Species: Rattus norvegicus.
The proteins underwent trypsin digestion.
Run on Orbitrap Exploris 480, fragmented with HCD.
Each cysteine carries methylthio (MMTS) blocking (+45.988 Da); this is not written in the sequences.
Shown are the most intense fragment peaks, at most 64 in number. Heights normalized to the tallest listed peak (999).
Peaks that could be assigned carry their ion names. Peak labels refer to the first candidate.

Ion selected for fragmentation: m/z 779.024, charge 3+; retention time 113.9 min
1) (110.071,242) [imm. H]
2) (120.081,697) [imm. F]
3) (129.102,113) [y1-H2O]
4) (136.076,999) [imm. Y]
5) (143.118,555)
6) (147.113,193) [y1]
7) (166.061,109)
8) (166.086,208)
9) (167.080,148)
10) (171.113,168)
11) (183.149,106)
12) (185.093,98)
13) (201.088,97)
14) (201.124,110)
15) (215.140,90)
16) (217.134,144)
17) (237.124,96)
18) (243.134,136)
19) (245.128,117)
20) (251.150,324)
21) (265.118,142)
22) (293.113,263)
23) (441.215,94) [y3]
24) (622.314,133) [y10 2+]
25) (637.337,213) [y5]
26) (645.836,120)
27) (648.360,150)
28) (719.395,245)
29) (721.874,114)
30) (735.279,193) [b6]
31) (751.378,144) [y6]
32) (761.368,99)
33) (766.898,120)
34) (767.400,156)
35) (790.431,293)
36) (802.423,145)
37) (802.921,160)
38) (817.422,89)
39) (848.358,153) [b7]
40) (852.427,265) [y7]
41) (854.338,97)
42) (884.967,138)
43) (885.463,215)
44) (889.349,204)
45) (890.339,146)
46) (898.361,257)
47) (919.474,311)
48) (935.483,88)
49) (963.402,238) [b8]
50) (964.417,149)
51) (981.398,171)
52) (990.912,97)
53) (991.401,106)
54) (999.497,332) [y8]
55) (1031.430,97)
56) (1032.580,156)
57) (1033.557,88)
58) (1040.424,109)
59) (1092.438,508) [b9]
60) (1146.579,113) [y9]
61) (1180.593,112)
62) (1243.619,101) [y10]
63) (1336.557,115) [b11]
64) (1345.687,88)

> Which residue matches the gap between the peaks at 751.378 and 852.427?
Measured gap 101.049 versus residue mass 101.048: a match to threonine (T).

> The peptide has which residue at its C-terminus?
Lysine [K].

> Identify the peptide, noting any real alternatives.
[Gln->pyro-Glu]-QWGHNELDEPFFTNPVMYK
Conf.: firm

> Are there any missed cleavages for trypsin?
The peptide contains none.